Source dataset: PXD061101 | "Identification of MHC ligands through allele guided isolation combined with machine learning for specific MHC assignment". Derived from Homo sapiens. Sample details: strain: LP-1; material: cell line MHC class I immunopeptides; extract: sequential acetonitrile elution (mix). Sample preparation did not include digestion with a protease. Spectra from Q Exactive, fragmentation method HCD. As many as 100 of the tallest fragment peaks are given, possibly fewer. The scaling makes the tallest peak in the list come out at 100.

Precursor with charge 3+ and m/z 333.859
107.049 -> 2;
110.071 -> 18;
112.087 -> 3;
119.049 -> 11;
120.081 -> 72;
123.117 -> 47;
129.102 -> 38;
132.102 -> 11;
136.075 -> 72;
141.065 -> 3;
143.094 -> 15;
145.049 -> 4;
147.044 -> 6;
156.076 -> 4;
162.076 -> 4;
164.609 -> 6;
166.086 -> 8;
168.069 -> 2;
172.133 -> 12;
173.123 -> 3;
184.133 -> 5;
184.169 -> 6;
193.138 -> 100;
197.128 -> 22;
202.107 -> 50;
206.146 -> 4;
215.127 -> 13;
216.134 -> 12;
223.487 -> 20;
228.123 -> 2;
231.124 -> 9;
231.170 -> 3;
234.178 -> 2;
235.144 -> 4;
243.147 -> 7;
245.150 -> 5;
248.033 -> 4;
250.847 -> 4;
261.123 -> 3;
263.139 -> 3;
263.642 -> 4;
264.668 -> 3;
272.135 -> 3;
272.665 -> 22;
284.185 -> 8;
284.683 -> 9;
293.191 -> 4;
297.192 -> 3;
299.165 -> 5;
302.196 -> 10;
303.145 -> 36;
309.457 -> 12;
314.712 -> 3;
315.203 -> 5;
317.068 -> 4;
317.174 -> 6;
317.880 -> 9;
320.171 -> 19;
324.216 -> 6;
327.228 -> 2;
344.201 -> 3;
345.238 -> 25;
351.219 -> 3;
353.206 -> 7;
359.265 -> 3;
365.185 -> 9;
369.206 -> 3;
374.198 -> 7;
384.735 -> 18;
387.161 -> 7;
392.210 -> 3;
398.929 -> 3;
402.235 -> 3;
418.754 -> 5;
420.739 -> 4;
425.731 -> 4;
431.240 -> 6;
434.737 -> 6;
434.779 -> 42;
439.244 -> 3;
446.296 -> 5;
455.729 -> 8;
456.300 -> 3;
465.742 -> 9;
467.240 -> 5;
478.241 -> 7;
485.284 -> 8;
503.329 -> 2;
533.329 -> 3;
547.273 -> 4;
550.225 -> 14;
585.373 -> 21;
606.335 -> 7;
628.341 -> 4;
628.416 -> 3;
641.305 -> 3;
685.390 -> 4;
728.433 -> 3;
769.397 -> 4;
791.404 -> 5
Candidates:
1) YRFSSKVL: high
Modified residues: none; Chemical formula: C47H74N12O12; Matched intensity: 26%; Cleavages seen: 7 of 7; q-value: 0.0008; Source protein: Cullin-1 (CUL1, Q13616); Residues: 126-133; Species: Homo sapiens; Observed mass: 998.555 Da; Residues whose order the peaks leave open: none
Labelled peaks: immonium R-NH3 = 112.087; immonium F = 120.081; y1 = 132.102; immonium Y = 136.075; y2 = 231.170; int SKV-H2O = 297.192; b2-NH3 = 303.145; int SKV = 315.203; b2 = 320.171; y3 = 359.265; int SSKV = 402.235; y7^2+ = 418.754; b7-H2O^2+ = 425.731; b7^2+ = 434.737; a3 = 439.244; y4 = 446.296; b3 = 467.240; int RFSS = 478.241; y5 = 533.329; b5 = 641.305; b6 = 769.397